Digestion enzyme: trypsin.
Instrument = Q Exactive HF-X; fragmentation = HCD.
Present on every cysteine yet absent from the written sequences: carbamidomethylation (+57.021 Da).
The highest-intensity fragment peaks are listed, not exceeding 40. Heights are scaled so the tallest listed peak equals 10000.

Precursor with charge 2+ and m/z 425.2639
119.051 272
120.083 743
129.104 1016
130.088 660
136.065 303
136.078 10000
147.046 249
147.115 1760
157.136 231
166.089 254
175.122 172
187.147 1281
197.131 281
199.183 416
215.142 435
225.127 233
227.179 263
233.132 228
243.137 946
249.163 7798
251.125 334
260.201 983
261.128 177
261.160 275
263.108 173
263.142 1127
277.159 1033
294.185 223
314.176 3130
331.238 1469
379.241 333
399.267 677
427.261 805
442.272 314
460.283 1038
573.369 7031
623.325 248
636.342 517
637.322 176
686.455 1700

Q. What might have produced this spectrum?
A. YILEAIK - 0.85 or YILEALK - 0.10
Mass alone cannot separate the I and L versions.

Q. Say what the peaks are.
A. 129.104 y1-H2O, 130.088 y1-NH3, 136.078 Y immonium, 147.115 y1, 199.183 internal-IL-CO, 215.142 internal-LE-CO, 225.127 internal-LE-H2O, 227.179 internal-IL, 243.137 internal-LE, 249.163 a2, 260.201 y2, 277.159 b2, 314.176 internal-LEA, 331.238 y3, 427.261 internal-ILEA, 442.272 y4-H2O, 460.283 y4, 573.369 y5, 686.455 y6

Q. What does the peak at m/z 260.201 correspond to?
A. m/z 260.201 is due to y2, that is, the last 2 residues (IK), charge 1+.